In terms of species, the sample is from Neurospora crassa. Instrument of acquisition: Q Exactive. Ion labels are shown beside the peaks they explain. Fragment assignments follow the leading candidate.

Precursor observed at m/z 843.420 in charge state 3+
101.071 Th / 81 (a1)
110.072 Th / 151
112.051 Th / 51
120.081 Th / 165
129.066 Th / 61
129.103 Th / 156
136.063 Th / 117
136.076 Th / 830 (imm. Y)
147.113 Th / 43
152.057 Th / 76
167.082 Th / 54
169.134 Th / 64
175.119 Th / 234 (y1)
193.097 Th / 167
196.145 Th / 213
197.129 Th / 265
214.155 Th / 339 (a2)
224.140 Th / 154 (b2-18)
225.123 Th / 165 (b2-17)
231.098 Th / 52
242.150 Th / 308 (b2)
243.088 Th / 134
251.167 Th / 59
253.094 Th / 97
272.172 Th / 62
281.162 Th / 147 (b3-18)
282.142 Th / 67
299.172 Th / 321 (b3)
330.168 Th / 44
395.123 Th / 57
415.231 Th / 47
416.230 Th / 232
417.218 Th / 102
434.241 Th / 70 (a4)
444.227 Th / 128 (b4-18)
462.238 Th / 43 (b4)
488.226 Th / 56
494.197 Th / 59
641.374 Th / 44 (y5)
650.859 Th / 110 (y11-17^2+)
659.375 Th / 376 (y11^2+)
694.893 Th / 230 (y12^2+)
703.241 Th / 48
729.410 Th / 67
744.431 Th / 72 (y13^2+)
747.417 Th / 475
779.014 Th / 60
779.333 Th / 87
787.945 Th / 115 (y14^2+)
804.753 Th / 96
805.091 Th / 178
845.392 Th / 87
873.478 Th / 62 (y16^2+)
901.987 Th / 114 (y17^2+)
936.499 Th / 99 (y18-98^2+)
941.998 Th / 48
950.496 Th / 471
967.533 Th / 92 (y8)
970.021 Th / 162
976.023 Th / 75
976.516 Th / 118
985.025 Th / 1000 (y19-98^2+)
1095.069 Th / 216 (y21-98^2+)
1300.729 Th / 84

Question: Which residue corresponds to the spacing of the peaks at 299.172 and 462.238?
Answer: Gap: 163.066 | Match: tyrosine (Y) | Residue mass: 163.063

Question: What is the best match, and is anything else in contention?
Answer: QLGYPS[Phospho]GGNSVAPPRPTQPLQQR
Probability: 99%

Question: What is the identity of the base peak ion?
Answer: m/z 985.025 is y19-98^2+: the last 19 residues (PSGGNSVAPPRPTQPLQQR), charge 2+ after loss of phosphoric acid.

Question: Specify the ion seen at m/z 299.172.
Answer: m/z 299.172 is due to b3, that is, the first 3 residues (QLG), charge 1+.

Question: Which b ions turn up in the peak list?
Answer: b2, b3 and b4.

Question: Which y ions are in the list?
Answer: y1, y5, y8, y11, y12, y13, y14, y16 and y17.